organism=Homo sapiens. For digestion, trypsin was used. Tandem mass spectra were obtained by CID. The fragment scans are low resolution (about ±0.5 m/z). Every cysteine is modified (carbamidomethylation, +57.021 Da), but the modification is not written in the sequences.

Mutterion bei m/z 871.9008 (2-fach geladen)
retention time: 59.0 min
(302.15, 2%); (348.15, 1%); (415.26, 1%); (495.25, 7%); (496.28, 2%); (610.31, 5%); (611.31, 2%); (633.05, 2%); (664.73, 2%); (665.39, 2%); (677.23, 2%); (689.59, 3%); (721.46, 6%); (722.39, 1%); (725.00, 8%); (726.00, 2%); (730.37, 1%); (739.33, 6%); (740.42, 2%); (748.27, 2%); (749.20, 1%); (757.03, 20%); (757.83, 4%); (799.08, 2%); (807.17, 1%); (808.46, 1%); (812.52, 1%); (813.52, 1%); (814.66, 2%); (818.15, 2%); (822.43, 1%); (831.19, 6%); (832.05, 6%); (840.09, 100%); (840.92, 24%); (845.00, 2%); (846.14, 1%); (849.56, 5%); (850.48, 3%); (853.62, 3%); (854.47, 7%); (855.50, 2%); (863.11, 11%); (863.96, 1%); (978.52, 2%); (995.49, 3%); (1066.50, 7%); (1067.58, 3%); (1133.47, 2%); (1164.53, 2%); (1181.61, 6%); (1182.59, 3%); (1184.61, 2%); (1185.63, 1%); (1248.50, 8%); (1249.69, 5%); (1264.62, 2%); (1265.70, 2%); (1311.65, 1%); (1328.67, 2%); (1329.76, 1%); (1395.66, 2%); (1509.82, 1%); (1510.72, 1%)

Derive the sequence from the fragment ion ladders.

Precursor record: m/z 871.9008 | charge 2+ | neutral mass 1741.787 Da.

From the C-terminus, the y series, with water plus one proton (19.018) as its origin:
y? 348.15: +329.13 = a gap that this step does not resolve
y? 495.25: +147.10 = F
y? 610.31: +115.06 = D
y? 739.33: +129.02 = E
y? 995.49: +256.16 = a mass that would fit K/Q + K/Q
y? 1066.50: +71.01 = A
y? 1181.61: +115.11 = D
y? 1328.67: +147.06 = a mass that would fit F, or M(+15.99)
From: last y ion; to: whole peptide (MH+); difference: 414.12 = a gap that this step does not resolve

b ladder as read from the N-terminus, with a proton (1.007) as the base:
b? 302.15: +301.14 = a mass that would fit D + W
b? 748.27: +446.12 = a gap that this step does not resolve
b? 1133.47: +385.20 = a gap that this step does not resolve
b? 1248.50: +115.03 = D
b? 1395.66: +147.16 = F
Mass difference, last b ion to MH+ minus H2O: 329.12 = a gap that this step does not resolve

From b 302.15, y 1328.67 and the neutral mass: 112.98 = L/I

These singly charged ions give only part of the sequence: [gap 301.14]L[gap 147.06]DA[gap 256.16]EDF[gap 329.13]. L is written for L/I.

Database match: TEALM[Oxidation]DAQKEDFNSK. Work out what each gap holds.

301.14 = TEA (calculated 301.127)
147.06 = M[Oxidation] (calculated 147.035)
256.16 = QK (calculated 256.154)
329.13 = NSK (calculated 329.170)
Calculated mass 1741.783 Da; observed 1741.787 Da.

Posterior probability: 0.99
Peak labels: 348.15 -> y3, 495.25 -> y4, 610.31 -> y5, 739.33 -> y6, 995.49 -> y8, 1066.50 -> y9, 1181.61 -> y10, 1328.67 -> y11, 757.03 -> y13++, 302.15 -> b3, 748.27 -> b7, 1133.47 -> b10, 1248.50 -> b11, 1395.66 -> b12, 849.56 -> y7-H2O, 978.52 -> y8-NH3, 863.11 -> prec-H2O++, 496.28 -> y4 M+1, 611.31 -> y5 M+1, 740.42 -> y6 M+1, 749.20 -> b7 M+1, 1067.58 -> y9 M+1, 1182.59 -> y10 M+1, 1249.69 -> b11 M+1, 1329.76 -> y11 M+1